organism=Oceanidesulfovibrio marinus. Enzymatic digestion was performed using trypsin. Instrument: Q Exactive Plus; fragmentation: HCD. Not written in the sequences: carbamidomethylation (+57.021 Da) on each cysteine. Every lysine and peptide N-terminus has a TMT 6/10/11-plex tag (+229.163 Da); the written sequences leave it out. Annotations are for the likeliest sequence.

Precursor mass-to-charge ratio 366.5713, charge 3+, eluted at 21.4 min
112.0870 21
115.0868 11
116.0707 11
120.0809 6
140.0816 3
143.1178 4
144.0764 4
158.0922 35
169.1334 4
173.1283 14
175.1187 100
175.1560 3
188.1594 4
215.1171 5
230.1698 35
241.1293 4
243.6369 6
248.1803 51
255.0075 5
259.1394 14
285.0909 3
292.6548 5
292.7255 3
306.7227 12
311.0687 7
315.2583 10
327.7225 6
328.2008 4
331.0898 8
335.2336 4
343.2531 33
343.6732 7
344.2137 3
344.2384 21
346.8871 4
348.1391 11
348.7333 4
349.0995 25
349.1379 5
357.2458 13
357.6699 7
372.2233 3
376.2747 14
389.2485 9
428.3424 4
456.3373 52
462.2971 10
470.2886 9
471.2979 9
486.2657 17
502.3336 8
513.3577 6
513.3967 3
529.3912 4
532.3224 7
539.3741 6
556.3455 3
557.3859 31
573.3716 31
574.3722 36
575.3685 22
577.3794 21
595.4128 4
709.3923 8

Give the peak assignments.
- 175.12: y1
- 456.34: b2
- 158.09: y1-NH3
- 230.17: whole tag
- 343.25: b1
- 112.09: immonium R-NH3
- 486.27: y4
- 306.72: b3 2+
- 315.26: a1
- 462.30: b6 2+
- 243.64: y4 2+
- 428.34: a2
- 595.41: b3-NH3

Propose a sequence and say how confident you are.
1. LLRPVDR, 85%
2. other, 15%

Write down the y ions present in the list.
y1 and y4.